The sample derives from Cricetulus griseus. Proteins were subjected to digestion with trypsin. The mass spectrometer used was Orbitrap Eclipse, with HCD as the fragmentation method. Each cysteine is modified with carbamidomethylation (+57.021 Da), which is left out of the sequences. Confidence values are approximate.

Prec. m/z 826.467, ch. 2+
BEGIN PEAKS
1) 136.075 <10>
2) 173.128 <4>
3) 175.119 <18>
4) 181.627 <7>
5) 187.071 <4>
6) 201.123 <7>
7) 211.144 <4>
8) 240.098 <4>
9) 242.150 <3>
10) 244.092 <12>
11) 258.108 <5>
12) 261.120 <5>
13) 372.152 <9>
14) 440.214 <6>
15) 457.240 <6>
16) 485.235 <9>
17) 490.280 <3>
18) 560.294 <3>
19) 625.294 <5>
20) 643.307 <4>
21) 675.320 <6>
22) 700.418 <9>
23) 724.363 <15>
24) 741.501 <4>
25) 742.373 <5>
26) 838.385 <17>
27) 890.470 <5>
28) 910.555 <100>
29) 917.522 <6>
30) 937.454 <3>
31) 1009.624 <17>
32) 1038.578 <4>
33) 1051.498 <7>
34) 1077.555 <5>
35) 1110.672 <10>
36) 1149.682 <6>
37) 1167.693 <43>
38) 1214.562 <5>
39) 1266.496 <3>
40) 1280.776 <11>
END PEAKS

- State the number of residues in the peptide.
  Length: 16 residues.

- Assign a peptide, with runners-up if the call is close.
  GGEQLGTVPLPILMAR
Probability: 99%

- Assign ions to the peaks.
  173.13 [TV-CO internal]; 175.12 [y1]; 187.07 [GE internal]; 201.12 [TV internal]; 211.14 [PL internal]; 240.10 [EQ-H2O internal]; 242.15 [QL internal]; 244.09 [b3]; 258.11 [EQ internal]; 372.15 [b4]; 457.24 [a5]; 485.24 [b5]; 490.28 [y4]; 625.29 [b7-H2O]; 643.31 [b7]; 700.42 [y6]; 724.36 [b8-H2O]; 742.37 [b8]; 910.56 [y8]; 1009.62 [y9]; 1110.67 [y10]; 1149.68 [y11-H2O]; 1167.69 [y11]; 1280.78 [y12]
Another precursor seems to contribute: GMDSGFAGGEDEIYNVYDQAWR/3 at m/z 827.36, with 560.29 [y4]; 675.32 [y5]; 838.39 [y6]; 937.45 [y7]; 1051.50 [y8]; 1214.56 [y9]; 1266.50 [b13]